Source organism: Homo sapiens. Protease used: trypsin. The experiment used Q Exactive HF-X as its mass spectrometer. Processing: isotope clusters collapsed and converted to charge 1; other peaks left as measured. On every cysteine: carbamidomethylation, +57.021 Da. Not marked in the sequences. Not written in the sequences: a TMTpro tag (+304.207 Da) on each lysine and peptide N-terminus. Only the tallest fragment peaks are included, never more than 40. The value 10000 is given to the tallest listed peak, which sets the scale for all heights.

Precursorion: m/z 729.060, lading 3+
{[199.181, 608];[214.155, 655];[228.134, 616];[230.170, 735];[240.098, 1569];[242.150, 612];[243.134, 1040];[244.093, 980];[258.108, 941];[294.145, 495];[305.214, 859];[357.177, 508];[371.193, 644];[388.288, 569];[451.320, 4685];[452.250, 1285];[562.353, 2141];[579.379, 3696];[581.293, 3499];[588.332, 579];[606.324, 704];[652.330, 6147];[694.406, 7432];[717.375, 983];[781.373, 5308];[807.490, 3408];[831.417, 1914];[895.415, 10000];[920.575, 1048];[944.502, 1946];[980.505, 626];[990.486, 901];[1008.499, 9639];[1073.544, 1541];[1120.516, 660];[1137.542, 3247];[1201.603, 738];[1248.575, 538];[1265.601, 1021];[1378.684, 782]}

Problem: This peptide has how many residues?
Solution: The peptide has 13 residues.

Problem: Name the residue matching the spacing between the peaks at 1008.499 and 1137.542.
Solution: The gap is 129.043, which matches glutamate (E), residue mass 129.043.

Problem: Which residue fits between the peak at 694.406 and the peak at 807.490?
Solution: A gap of 113.084 fits leucine or isoleucine (L/I), residue mass 113.084.

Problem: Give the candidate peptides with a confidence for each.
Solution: {"M[+15.9949]EAENLEQLIDQK": 0.99}

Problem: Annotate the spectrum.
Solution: 214.16 -> int(QL-CO); 228.13 -> int(NL); 240.10 -> int(EQ-H2O); 242.15 -> int(QL); 243.13 -> int(LE); 244.09 -> int(EN); 258.11 -> int(EQ); 305.21 -> cleaved tag; 357.18 -> int(ENL); 371.19 -> int(LEQ); 451.32 -> y1; 452.25 -> b1; 562.35 -> y2-NH3; 579.38 -> y2; 581.29 -> b2; 588.33 -> b3-CH4SO; 652.33 -> b3; 694.41 -> y3; 717.38 -> b4-CH4SO; 781.37 -> b4; 807.49 -> y4; 831.42 -> b5-CH4SO; 895.42 -> b5; 920.58 -> y5; 944.50 -> b6-CH4SO; 980.51 -> a6; 990.49 -> b6-H2O; 1008.50 -> b6; 1073.54 -> b7-CH4SO; 1120.52 -> b7-NH3; 1137.54 -> b7; 1201.60 -> b8-CH4SO; 1248.58 -> b8-NH3; 1265.60 -> b8; 1378.68 -> b9

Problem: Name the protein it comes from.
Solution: Laminin subunit gamma-1 (LAMC1, P11047), residues 1291 to 1303.

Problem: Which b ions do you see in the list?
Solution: b1, b2, b3, b4, b5, b6, b7, b8 and b9.

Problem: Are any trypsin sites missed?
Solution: No site was missed.